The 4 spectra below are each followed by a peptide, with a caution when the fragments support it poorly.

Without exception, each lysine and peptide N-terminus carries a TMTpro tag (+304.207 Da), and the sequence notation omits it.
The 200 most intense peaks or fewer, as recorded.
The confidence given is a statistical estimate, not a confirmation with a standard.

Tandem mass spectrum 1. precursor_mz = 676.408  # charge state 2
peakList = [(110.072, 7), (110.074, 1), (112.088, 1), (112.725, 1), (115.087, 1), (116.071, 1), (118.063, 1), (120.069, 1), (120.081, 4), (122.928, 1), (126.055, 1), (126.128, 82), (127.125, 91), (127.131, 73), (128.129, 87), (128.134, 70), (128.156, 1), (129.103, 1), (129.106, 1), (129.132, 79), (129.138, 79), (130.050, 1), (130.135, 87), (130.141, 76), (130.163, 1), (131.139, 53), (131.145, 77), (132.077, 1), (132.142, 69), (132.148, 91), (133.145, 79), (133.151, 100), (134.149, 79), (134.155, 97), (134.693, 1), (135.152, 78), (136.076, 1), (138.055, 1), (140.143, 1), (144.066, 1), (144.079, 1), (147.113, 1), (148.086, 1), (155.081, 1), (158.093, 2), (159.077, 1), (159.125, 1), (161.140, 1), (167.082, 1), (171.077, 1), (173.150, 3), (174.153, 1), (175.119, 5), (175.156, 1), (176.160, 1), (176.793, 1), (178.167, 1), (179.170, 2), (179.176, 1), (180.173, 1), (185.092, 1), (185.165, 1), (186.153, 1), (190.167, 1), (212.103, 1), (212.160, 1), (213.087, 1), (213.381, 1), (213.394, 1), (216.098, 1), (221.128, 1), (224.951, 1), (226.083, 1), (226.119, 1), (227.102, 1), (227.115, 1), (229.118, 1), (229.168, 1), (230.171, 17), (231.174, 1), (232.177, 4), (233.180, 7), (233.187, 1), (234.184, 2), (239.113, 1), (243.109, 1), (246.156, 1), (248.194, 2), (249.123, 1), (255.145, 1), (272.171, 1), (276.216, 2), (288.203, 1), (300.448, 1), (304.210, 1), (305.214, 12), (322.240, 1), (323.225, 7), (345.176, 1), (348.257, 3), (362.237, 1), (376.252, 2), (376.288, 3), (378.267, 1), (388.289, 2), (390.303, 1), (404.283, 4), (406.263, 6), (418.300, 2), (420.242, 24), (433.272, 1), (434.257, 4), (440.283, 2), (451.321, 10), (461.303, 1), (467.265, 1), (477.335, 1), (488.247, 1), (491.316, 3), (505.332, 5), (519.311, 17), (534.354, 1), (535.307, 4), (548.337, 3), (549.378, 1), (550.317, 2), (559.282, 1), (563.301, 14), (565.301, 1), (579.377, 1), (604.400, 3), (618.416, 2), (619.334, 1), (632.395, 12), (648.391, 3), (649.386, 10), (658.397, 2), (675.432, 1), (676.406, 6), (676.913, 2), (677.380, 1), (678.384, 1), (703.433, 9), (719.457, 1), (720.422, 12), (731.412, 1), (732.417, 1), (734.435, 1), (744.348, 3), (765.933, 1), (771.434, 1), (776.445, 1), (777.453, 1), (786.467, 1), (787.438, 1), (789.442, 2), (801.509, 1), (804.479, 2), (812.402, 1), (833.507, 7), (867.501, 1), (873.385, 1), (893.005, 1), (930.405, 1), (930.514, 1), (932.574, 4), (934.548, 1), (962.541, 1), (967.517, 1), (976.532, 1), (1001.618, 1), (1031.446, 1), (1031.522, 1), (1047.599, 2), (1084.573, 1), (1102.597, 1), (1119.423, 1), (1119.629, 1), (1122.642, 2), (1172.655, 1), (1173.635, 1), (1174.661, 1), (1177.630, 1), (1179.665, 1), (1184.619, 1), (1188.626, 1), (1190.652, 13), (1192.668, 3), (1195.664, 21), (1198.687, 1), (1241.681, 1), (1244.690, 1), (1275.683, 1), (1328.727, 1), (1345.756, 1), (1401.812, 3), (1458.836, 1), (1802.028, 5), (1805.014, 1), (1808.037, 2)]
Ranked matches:
- DVIATD[-18.0106]K (confidence 90%)
Modified residues: dehydration on D6
Chemical formula: C48[13C]14H104N10[15N]4O18
Calculated monoisotopic mass: 1350.8004 Da
Share of listed intensity explained: 86%
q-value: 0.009
Protein: Malate dehydrogenase, cytoplasmic (MDH1, P40925)
Residues: 67-73
Peak labels: tag reporter at 133.15 | tag reporter at 134.16 | tag reporter at 132.15 | tag reporter at 127.13 | tag reporter at 128.13 | tag reporter at 130.14 | tag reporter at 126.13 | tag reporter at 134.15 | tag reporter at 133.15 | tag reporter at 129.13 | tag reporter at 129.14 | tag reporter at 135.15 | tag reporter at 131.15 | tag reporter at 130.14 | tag reporter at 127.13 | tag reporter at 128.13 | tag reporter at 132.14 | tag reporter at 131.14 | b1 at 420.24 | b2 at 519.31 | tag ion at 305.21 | y4 at 720.42 | b3 at 632.40 | y1 at 451.32 | y3 at 649.39 | b4 at 703.43 | y5 at 833.51 | prec(2+) at 676.41 | y6 at 932.57 | a2 at 491.32 | a3 at 604.40 | y2 at 548.34 | prec(2+) M+1 at 676.91 | b5 at 804.48 | b5-18 at 786.47 | a4 at 675.43

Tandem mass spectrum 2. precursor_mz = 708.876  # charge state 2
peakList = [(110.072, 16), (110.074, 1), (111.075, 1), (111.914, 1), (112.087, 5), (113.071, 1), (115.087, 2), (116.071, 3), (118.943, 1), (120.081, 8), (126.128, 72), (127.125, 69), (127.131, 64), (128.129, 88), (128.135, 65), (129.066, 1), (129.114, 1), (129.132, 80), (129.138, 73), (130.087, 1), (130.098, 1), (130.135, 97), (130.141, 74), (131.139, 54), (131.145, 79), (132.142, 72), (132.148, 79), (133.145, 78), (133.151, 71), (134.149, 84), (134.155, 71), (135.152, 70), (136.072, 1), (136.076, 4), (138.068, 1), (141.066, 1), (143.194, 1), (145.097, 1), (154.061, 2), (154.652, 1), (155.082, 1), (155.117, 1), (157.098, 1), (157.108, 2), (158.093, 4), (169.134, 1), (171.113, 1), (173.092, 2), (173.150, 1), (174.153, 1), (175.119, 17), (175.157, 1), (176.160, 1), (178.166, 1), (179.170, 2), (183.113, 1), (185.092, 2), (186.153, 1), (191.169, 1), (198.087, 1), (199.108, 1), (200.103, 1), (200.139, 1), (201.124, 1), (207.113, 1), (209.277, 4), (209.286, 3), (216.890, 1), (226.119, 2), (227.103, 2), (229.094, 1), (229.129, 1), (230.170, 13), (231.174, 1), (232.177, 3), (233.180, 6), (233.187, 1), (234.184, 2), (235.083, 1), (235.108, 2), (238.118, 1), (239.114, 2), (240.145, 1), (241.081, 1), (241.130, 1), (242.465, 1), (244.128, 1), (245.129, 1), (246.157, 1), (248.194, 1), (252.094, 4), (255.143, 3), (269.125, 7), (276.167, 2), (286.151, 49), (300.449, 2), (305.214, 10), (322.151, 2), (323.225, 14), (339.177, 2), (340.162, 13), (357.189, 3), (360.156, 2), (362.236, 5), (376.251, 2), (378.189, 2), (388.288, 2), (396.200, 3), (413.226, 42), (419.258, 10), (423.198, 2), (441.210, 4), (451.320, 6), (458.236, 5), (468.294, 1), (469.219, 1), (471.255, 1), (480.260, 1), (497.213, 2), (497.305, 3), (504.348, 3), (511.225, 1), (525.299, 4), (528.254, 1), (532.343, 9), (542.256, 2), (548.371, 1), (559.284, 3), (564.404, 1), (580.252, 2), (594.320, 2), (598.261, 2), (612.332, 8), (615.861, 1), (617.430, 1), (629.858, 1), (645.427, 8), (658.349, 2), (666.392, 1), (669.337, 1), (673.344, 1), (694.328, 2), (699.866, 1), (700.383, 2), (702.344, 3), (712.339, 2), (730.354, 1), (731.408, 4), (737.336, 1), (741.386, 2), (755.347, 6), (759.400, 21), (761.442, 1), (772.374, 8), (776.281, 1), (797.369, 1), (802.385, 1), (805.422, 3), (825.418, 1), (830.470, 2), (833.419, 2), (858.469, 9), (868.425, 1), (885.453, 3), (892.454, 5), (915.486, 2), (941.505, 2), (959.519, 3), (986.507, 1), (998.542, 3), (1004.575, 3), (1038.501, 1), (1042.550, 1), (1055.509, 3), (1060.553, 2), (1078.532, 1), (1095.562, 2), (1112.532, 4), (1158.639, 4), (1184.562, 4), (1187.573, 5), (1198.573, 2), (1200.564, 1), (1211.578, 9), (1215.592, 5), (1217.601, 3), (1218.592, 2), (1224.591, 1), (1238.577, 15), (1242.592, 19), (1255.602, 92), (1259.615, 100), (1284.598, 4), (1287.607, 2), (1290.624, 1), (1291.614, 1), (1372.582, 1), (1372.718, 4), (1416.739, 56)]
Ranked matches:
- GYSFVTTAE[-18.0106]R (confidence 90%)
Modified residues: dehydration on E9
Chemical formula: C58[13C]7H98N14[15N]2O19
Calculated monoisotopic mass: 1415.7370 Da
Share of listed intensity explained: 74%
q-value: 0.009
Peak labels: tag reporter at 130.14 | tag reporter at 128.13 | tag reporter at 134.15 | tag reporter at 129.13 | tag reporter at 131.15 | tag reporter at 132.15 | tag reporter at 133.15 | tag reporter at 130.14 | tag reporter at 129.14 | tag reporter at 126.13 | tag reporter at 132.14 | tag reporter at 134.16 | tag reporter at 133.15 | tag reporter at 135.15 | tag reporter at 127.13 | tag reporter at 128.14 | tag reporter at 127.13 | prec at 1416.74 | tag reporter at 131.14 | y2 at 286.15 | b4 at 759.40 | y1 at 175.12 | y3-17 at 340.16 | tag ion at 305.21 | b5 at 858.47 | b3 at 612.33 | imm. F at 120.08 | y2-17 at 269.13 | y4 at 458.24 | y8 at 892.45 | imm. R-17 at 112.09 | b1 at 362.24 | y4-17 at 441.21 | a4 at 731.41 | imm. Y at 136.08 | y1-17 at 158.09 | b2 at 525.30 | y5 at 559.28 | b6 at 959.52 | y7 at 805.42 | y3 at 357.19 | a2 at 497.31 | y9 at 1055.51 | y3-18 at 339.18 | a5 at 830.47 | y5-17 at 542.26 | b4-18 at 741.39 | y1-18 at 157.11 | y6 at 658.35 | b3-18 at 594.32 | b6-18 at 941.51 | b7-18 at 1042.55 | imm. R at 129.11 | prec-18(2+) at 699.87

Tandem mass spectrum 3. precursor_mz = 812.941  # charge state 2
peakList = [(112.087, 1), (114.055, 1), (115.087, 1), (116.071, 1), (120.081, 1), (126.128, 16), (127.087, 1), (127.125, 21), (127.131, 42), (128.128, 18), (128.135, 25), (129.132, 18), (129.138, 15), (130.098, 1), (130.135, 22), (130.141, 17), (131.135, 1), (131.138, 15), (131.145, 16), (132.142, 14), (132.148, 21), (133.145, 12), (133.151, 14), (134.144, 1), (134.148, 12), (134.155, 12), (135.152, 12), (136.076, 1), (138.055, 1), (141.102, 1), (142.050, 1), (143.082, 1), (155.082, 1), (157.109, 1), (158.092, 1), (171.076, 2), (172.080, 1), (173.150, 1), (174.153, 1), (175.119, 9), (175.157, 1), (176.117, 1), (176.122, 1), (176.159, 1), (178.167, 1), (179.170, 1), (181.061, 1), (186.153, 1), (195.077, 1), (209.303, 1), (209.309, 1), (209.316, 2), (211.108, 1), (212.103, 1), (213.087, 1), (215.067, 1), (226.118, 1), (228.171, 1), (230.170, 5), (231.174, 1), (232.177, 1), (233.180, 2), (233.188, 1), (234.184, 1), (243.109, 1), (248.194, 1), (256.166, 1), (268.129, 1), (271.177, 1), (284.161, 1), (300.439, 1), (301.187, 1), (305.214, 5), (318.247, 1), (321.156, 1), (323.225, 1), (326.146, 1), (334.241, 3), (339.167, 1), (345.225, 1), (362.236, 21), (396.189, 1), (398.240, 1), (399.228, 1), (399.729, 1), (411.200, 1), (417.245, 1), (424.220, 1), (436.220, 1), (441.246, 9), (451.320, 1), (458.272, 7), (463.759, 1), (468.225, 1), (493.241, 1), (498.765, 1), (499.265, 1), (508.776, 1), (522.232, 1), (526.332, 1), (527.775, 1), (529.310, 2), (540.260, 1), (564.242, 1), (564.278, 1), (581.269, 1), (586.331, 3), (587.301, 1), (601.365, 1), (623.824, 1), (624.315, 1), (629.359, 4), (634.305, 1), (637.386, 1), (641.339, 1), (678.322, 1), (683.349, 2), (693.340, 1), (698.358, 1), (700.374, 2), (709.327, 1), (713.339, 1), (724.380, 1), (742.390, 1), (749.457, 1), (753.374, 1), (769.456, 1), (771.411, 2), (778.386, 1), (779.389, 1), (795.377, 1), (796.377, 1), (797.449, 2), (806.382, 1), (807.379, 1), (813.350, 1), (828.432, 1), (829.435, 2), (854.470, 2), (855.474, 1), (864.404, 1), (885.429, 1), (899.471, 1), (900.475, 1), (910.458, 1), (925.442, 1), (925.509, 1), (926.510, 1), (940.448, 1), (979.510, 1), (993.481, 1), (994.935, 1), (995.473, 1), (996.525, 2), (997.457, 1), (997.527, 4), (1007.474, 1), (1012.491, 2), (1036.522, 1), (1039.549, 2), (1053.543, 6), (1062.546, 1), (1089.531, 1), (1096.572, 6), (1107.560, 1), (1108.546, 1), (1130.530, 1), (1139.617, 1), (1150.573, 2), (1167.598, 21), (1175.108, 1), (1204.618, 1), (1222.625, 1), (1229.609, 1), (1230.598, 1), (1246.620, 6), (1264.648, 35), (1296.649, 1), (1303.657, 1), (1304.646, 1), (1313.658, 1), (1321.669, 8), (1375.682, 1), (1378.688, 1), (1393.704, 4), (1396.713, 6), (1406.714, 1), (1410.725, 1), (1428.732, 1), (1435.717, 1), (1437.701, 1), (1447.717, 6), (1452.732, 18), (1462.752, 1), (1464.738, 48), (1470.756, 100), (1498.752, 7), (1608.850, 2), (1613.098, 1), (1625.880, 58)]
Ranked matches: unidentified

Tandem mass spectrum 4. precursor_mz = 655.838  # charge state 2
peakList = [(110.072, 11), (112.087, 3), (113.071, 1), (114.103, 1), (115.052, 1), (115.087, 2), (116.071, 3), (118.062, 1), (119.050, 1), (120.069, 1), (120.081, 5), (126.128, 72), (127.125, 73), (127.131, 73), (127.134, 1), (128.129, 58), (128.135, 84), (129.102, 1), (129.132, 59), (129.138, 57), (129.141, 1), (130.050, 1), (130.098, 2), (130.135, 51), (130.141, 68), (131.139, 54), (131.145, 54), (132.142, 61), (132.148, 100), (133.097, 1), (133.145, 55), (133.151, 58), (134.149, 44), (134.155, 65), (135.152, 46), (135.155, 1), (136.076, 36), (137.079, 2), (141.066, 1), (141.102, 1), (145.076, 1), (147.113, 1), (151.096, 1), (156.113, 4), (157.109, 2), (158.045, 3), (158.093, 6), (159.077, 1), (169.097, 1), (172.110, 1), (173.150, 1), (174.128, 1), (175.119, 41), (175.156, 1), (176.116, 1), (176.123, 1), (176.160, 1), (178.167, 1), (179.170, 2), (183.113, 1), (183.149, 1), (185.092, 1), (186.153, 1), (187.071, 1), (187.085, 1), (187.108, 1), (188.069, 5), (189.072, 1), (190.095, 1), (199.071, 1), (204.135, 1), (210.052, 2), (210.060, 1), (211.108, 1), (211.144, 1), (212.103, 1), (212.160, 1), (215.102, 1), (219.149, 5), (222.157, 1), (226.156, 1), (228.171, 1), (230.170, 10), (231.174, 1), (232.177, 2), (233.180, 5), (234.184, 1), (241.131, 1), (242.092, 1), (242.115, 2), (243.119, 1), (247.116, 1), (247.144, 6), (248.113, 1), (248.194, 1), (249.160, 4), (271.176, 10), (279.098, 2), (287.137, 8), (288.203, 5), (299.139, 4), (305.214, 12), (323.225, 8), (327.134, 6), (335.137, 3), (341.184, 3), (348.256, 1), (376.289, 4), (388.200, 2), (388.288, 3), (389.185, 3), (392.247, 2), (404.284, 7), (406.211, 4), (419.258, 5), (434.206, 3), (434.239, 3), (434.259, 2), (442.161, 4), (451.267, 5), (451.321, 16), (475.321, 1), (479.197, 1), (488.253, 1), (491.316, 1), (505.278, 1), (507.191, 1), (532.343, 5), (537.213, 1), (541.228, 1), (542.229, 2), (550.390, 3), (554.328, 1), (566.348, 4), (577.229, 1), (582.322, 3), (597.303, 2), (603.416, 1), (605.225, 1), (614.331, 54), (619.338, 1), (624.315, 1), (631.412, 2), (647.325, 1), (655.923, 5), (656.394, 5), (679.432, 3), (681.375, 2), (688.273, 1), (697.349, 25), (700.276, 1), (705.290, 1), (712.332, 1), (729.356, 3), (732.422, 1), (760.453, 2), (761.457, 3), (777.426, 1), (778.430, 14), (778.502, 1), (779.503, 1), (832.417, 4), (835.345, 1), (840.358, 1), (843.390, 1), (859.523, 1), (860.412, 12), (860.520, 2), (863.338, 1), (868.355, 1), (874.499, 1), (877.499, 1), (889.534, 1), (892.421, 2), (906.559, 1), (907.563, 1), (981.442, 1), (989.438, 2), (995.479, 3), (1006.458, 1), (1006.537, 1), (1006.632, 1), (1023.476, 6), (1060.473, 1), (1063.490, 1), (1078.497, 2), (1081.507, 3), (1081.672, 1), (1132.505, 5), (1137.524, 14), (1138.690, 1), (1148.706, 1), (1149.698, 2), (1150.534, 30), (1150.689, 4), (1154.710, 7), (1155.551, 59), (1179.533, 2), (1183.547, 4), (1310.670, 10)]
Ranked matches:
- NYDYYIR (confidence 99%)
Modified residues: only the fixed ones
Chemical formula: C55[13C]7H88N12[15N]2O17
Calculated monoisotopic mass: 1309.6627 Da
Share of listed intensity explained: 77%
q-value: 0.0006
Protein: Dermatopontin (DPT, Q07507)
Residues: 163-169
Peak labels: tag reporter at 132.15 | tag reporter at 128.14 | tag reporter at 127.13 | tag reporter at 127.13 | tag reporter at 126.13 | tag reporter at 130.14 | tag reporter at 134.16 | tag reporter at 132.14 | tag reporter at 129.13 | tag reporter at 133.15 | tag reporter at 128.13 | tag reporter at 129.14 | tag reporter at 133.15 | y4 at 614.33 | tag reporter at 131.15 | tag reporter at 131.14 | tag reporter at 130.14 | tag reporter at 135.15 | tag reporter at 134.15 | y1 at 175.12 | imm. Y at 136.08 | b3 at 697.35 | tag ion at 305.21 | b4 at 860.41 | prec at 1310.67 | y2-17 at 271.18 | y1-17 at 158.09 | b5 at 1023.48 | b1 at 419.26 | y2 at 288.20 | y3 at 451.27 | YDY internal at 442.16 | a4 at 832.42 | y3-17 at 434.24 | b2 at 582.32 | a5 at 995.48 | y5 at 729.36 | imm. R-17 at 112.09 | y4-17 at 597.30 | y6 at 892.42 | imm. Y M+1 at 137.08 | y1-18 at 157.11 | y5-17 at 712.33 | tag reporter at 127.13 | y1 M+1 at 176.12 | tag reporter at 129.14 | b5-17 at 1006.46 | a2 at 554.33 | YDYY internal at 605.23 | tag reporter at 135.16 | prec-17(2+) at 647.33 | b4-17 at 843.39

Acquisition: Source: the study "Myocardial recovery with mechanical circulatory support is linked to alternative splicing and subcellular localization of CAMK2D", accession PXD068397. Taxon: Homo sapiens. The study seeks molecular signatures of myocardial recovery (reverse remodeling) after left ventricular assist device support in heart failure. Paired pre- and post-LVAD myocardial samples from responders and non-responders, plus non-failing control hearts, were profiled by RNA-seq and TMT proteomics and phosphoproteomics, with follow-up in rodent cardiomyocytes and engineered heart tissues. Proteins were proteolysed with trypsin. What were the spectra measured on? Q Exactive HF-X. Where isotope peaks gave a fragment's charge, it was converted to its singly charged m/z.